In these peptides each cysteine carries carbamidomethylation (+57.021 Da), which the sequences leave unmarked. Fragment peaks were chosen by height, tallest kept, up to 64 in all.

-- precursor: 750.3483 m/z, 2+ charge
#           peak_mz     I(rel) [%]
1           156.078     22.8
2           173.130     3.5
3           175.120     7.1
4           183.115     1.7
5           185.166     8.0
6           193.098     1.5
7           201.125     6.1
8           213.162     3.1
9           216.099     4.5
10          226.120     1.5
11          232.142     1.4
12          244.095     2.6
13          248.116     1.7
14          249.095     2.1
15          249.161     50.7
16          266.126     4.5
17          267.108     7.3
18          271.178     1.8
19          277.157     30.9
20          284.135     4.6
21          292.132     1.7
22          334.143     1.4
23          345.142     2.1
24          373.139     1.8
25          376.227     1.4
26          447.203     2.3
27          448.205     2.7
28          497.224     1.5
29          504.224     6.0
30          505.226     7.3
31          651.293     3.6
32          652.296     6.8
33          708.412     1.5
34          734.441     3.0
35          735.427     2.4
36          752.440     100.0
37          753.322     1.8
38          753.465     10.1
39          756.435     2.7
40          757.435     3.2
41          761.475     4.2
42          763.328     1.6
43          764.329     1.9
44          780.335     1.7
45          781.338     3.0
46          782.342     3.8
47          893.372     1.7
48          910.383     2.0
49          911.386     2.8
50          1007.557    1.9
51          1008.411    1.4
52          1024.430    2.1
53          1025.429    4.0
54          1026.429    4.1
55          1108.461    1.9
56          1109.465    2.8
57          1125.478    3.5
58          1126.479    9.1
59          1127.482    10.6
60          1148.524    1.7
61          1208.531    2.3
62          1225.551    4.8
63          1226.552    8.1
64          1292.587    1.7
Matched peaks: 156.078 y1 +H | 284.135 y2 +Q | 447.203 y3 +Y | 504.224 y4 +G | 651.293 y5 +F | 780.335 y6 +E | 277.157 b2 +YL | 376.227 b3 +V | 266.126 y2-H2O | 267.108 y2-NH3 | 249.161 a2 | 334.143 internal EFG | 345.142 internal TNE | 373.139 internal NEE
Possible sequences:
- YLVTNEEFGYQH, firm, 99%
Modifications: none | Intensity explained: 34% | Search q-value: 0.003 | Measured neutral mass: 1498.682 Da | Order taken from the database: Y1-L2, T4-E6

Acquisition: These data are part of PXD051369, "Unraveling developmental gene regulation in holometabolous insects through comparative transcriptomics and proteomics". The biological material was derived from Bombyx mori. Sample details: material: whole animal; time: egg, freshly laid (white); stage: egg. The peptides result from digestion with trypsin. Fragmentation by HCD; spectra measured on Orbitrap Exploris 480.